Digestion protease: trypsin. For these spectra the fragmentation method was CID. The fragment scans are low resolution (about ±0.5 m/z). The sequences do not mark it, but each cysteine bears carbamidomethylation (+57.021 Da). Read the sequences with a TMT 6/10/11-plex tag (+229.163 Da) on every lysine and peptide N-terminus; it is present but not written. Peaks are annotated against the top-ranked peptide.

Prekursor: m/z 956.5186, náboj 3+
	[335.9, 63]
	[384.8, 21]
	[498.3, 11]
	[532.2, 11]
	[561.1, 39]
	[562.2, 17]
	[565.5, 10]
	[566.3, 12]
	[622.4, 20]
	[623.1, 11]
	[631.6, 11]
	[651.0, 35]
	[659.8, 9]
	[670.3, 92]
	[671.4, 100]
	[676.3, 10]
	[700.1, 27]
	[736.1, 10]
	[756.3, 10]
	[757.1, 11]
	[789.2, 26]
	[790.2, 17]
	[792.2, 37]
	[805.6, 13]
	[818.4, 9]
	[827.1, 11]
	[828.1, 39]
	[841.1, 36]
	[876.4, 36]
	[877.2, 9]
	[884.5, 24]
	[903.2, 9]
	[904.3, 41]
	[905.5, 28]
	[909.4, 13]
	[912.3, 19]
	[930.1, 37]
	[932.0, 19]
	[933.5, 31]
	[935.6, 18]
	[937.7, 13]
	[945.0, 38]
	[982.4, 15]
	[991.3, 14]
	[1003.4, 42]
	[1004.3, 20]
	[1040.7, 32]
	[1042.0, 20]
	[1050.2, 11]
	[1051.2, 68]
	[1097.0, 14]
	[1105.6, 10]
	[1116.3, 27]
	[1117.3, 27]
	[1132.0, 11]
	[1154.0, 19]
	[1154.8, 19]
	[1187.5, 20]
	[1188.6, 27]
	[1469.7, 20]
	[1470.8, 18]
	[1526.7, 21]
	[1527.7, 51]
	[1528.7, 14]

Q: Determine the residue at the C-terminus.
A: That is arginine (R).

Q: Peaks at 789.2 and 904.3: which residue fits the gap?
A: Observed 115.1, residue mass 115.0, matched to aspartate (D).

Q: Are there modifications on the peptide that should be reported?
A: Yes. To be listed: phosphorylation on T2.

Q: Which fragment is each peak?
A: y5+ (561.1), y7+ +LD (789.2), y8+ +D (904.3), y9+ +V (1003.4), y10+ +L (1116.3), y11+ +A (1187.5), y14+ +PNA (1469.7), y15+ +G (1526.7), y18++ +SFL (937.7), b2++ +KT[Phospho] (384.8), b7++ (671.4), b11++ (841.1), b12++ +A (876.4), b14++ +LV (982.4), b17++ +DLD (1154.0), y21-H2O++ (1132.0), b2-H3PO4+ (670.3), b2-H3PO4++ (335.9), b7-H3PO4++ (622.4), b8-H3PO4++ (651.0), b10-H3PO4++ (756.3), b11-H3PO4++ (792.2), b18-H2O++ (1188.6), b14-H3PO4++ or b13++ (933.5), y5+ iso1 (562.2), y7+ iso1 (790.2), y8+ iso1 (905.5), y9+ iso1 (1004.3), y14+ iso1 (1470.8)

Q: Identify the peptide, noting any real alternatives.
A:
- KT[Phospho]PESFLGPNAALVDLDSLVSR: 0.90
- KTPES[Phospho]FLGPNAALVDLDSLVSR: 0.10

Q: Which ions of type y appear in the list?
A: y5, y7, y8, y9, y10, y11, y14, y15 and y18.

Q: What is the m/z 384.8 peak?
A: mz=384.8; ion=b2++; description=the first 2 residues (KT), charge 2+

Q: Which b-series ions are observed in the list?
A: b2, b7, b11, b12, b14 and b17.